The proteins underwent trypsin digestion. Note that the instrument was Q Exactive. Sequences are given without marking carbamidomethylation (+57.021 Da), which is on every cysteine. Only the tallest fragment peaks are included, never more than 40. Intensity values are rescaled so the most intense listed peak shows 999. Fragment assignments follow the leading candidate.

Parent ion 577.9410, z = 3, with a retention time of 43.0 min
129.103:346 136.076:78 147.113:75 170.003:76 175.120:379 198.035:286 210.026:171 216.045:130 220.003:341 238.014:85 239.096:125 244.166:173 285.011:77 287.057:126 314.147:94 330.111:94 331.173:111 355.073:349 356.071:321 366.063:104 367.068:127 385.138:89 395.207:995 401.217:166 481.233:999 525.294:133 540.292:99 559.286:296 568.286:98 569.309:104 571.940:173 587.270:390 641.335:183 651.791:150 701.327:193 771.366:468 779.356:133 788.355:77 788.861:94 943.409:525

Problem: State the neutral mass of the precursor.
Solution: Result 1730.801 Da; calc: (m/z − 1.00728) × 3.

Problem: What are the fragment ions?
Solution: {"175.120": "y1 +R", "401.217": "y3 +PE", "395.207": "y6++ +MTR", "481.233": "y8++ +GD", "587.270": "y10++ +PD", "651.791": "y11++ +E", "701.327": "y12++ +V", "331.173": "b3 +SSR", "559.286": "b5 +VE", "771.366": "b7 +PD", "943.409": "b9 +GD", "779.356": "b14++", "540.292": "y4-NH3", "641.335": "y5-NH3", "314.147": "b3-NH3", "571.940": "prec-H2O+++", "385.138": "PDGD internal"}

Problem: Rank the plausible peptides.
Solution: SSRVEPDGDMTRPER (secure)